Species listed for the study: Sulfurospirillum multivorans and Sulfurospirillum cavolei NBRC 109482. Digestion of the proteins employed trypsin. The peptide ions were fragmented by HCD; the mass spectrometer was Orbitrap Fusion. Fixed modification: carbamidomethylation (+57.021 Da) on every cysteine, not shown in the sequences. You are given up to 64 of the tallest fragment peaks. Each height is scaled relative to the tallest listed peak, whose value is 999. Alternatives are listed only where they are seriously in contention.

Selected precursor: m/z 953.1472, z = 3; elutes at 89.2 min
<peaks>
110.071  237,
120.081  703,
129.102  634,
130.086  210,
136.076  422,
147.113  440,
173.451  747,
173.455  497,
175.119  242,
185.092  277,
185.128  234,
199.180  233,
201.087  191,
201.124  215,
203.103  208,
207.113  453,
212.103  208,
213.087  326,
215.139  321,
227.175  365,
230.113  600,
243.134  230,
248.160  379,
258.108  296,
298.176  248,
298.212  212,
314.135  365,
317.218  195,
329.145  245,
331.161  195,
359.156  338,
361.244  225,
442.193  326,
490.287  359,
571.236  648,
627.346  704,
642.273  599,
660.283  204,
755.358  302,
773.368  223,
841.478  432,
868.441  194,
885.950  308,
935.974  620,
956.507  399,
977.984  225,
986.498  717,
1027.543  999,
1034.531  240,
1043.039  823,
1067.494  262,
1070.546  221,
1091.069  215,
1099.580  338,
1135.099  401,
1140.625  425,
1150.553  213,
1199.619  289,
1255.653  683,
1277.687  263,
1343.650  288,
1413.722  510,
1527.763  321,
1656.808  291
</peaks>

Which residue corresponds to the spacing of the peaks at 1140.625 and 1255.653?
A residue mass of 115.027, that of aspartate (D), matches the observed gap of 115.028.

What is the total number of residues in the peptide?
A total of 26 residues.

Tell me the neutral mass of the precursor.
Applying (m/z − 1.00728) × 3 yields 2856.420 Da.

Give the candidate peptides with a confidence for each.
ETTQEALLTTLENGTDIADTIHEITK
P(correct): 99%
Alternatives: none

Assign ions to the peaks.
147.113,y1
248.160,y2
361.244,y3
490.287,y4
627.346,y5
841.478,y7
956.507,y8
1027.543,y9
1140.625,y10
1255.653,y11
1413.722,y13
1527.763,y14
1656.808,y15
935.974,y17++
986.498,y18++
1043.039,y19++
1099.580,y20++
1135.099,y21++
1199.619,y22++
660.283,b6
773.368,b7
129.102,y1-H2O
130.086,y1-NH3
977.984,y18-NH3++
1034.531,y19-NH3++
1091.069,y20-NH3++
213.087,b2-H2O
314.135,b3-H2O
442.193,b4-H2O
571.236,b5-H2O
642.273,b6-H2O
755.358,b7-H2O
868.441,b8-H2O
1070.546,b10-H2O
203.103,a2
185.128,internal-AL
199.180,internal-LL-CO
201.087,internal-EA
212.103,internal-TQ-H2O
215.139,internal-LT
227.175,internal-LL
230.113,internal-TQ
243.134,internal-LE
258.108,internal-QE
298.212,internal-ALL
329.145,internal-QEA
331.161,internal-TTQ
359.156,internal-TQE
110.071,imm H

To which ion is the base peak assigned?
The signal at m/z 1027.543 corresponds to y9, namely the last 9 residues (ADTIHEITK), charge 1+.

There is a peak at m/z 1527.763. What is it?
What appears at m/z 1527.763 is y14, namely the last 14 residues (NGTDIADTIHEITK), charge 1+.

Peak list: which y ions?
y1, y2, y3, y4, y5, y7, y8, y9, y10, y11, y13, y14, y15, y17, y18, y19, y20, y21 and y22.

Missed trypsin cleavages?
The peptide contains none.